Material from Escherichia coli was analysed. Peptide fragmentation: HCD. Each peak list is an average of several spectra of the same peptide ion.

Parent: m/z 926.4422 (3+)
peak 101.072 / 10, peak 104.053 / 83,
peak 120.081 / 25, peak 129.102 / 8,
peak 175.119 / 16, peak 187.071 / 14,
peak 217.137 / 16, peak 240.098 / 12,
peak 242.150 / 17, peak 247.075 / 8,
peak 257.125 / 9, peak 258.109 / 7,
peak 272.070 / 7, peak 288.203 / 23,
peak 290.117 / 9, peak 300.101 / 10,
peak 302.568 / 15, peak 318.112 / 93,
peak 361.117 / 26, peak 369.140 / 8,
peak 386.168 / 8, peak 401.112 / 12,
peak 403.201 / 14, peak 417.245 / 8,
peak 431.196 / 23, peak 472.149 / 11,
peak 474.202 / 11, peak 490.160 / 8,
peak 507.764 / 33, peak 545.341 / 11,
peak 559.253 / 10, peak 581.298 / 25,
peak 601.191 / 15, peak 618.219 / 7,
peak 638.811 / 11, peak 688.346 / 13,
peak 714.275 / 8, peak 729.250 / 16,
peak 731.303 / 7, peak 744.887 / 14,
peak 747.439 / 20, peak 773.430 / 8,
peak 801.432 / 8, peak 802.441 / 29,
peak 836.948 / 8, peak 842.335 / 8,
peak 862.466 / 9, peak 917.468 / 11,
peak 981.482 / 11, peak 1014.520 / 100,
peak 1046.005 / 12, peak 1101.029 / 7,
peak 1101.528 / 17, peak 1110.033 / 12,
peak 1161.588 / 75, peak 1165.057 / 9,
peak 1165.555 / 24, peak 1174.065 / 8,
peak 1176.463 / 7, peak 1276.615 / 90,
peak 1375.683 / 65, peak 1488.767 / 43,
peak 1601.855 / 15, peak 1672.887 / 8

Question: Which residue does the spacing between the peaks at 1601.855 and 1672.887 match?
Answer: Observed 71.032, residue mass 71.037, matched to alanine (A).

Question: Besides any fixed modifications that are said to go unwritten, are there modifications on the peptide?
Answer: Yes, namely carbamidomethylation on C8.

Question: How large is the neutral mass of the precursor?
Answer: (m/z − 1.00728) × 3 = 2776.305 Da.

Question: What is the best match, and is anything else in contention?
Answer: ADMLQQEC(cam)EALLVDFPDQEKELR [near certain, 99%]

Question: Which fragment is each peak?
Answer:
ion	m/z
y8	1014.520
b3	318.112
y10	1276.615
M immonium	104.053
y9	1161.588
y11	1375.683
y12	1488.767
y8²⁺	507.764
y6	802.441
int. C(cam)EA	361.117
y9²⁺	581.298
F immonium	120.081
y19-NH3²⁺	1165.555
y2	288.203
b4	431.196
int. LQ	242.150
y18-NH3²⁺	1101.528
y1	175.119
y13	1601.855
a4	403.201
b2	187.071
y12²⁺	744.887
y11²⁺	688.346
int. QE-H2O	240.098
y18²⁺	1110.033
y17²⁺	1046.005
y7	917.468
int. C(cam)EAL	474.202
y4	545.341
y10²⁺	638.811
y16²⁺	981.482
b5	559.253
Q immonium	101.072
b3-H2O	300.101
int. QQ	257.125
a3	290.117
y19-H2O²⁺	1165.057
int. EC(cam)EA	490.160
y19²⁺	1174.065
y14	1672.887
y13²⁺	801.432
y14²⁺	836.948
y3	417.245
int. DM	247.075
int. QQE	386.168
y18-H2O²⁺	1101.029
b10	1176.463
int. QE	258.109

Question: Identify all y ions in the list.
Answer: y1, y2, y3, y4, y6, y7, y8, y9, y10, y11, y12, y13, y14, y16, y17, y18 and y19.

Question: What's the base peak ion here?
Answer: The annotation at m/z 1014.520 is y8, which stands for the last 8 residues (PDQEKELR), charge 1+.

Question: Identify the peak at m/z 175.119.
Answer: m/z 175.119 represents y1, namely the last residue (R), charge 1+.